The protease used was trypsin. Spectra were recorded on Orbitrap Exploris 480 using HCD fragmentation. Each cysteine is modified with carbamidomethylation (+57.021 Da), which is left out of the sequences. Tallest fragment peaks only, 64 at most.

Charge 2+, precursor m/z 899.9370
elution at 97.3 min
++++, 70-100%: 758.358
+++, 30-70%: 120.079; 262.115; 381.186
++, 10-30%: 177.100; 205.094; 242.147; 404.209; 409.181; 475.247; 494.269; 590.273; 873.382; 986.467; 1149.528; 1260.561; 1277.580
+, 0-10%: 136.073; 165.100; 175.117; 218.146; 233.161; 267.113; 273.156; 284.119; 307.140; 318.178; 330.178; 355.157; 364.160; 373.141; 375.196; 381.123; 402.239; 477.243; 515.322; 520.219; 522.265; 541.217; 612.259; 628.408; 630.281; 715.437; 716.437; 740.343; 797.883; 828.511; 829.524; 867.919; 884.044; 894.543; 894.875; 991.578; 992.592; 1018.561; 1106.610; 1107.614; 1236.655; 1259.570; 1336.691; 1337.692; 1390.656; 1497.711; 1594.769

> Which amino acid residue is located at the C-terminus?
Lysine (K).

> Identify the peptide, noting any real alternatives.
GFGFIQYLDPADAGEAK 99%

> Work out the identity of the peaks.
120.079 is immonium F, 136.073 is immonium Y, 177.100 is a2+, 205.094 is b2+, 218.146 is y2+, 242.147 is int IQ, 262.115 is b3+, 284.119 is int DPA, 318.178 is int GFI, 355.157 is int PADA, 381.186 is a4+, 404.209 is y4+, 409.181 is b4+, 475.247 is y5+, 494.269 is a5+, 522.265 is b5+, 541.217 is int PADAGE, 590.273 is y6+, 740.343 is y8-H2O+, 758.358 is y8+, 797.883 is y15++, 873.382 is y9+, 986.467 is y10+, 1149.528 is y11+, 1259.570 is y12-H2O+, 1260.561 is y12-NH3+, 1277.580 is y12+, 1390.656 is y13+, 1594.769 is y15+

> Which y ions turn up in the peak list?
y2, y4, y5, y6, y8, y9, y10, y11, y12, y13 and y15.

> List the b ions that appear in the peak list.
b2, b3, b4 and b5.